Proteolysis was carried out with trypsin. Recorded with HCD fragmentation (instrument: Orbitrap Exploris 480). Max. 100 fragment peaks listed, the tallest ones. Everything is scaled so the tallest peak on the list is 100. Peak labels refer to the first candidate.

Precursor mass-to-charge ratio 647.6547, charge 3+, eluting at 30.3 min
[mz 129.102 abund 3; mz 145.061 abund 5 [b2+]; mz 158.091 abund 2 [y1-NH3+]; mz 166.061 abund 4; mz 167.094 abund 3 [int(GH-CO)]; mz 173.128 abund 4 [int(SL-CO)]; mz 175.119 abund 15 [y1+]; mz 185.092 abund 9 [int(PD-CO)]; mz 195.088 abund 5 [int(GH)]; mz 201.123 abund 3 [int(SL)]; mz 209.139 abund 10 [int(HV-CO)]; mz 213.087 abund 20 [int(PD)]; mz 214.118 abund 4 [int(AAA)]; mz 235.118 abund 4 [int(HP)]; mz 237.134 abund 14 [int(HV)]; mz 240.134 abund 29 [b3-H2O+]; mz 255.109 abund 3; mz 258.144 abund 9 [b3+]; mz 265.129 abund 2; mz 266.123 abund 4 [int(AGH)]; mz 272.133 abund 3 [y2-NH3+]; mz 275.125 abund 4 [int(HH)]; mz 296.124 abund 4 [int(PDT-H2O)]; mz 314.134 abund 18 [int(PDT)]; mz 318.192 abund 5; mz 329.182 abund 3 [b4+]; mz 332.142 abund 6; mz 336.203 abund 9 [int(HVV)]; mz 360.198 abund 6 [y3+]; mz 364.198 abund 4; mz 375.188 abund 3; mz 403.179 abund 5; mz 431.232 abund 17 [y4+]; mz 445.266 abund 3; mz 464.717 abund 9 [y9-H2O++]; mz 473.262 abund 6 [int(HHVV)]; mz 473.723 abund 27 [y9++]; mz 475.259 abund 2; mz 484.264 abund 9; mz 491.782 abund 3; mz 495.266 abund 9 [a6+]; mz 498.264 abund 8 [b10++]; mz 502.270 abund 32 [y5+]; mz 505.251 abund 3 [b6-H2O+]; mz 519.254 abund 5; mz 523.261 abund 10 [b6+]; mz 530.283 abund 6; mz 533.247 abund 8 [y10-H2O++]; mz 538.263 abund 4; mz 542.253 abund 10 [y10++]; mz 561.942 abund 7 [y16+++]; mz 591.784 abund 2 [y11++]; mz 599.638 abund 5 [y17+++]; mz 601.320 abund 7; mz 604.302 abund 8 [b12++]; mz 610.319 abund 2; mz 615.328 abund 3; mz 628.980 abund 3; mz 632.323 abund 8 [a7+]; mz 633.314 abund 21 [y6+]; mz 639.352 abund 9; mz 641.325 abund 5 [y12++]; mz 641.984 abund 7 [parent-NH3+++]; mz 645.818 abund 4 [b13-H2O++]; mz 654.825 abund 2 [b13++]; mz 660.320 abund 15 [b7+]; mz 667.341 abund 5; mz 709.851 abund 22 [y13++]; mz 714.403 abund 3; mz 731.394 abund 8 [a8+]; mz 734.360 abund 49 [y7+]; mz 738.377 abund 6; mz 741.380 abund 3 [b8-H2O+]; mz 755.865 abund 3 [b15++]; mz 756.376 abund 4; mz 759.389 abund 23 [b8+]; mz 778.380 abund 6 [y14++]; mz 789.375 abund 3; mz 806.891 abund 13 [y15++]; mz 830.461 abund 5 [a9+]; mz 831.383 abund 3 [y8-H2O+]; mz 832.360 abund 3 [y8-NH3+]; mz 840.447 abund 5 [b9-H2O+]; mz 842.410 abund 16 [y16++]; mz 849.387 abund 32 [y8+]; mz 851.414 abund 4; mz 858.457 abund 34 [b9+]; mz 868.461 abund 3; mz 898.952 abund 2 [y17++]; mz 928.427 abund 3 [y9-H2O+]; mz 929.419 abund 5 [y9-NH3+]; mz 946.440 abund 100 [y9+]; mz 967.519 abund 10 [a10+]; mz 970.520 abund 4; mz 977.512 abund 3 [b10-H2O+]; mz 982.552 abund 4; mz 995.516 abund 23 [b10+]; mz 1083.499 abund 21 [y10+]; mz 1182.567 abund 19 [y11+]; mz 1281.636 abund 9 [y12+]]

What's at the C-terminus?
R = arginine.

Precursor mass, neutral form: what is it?
Neutral mass = 3 × (m/z − 1.00728) = 1939.942 Da.

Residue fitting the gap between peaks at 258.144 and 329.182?
The spacing of 71.038 matches alanine (A), whose residue mass is 71.037.

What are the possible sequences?
GSLAGHHVVHPDTMAAANR
ID confidence: secure, 99%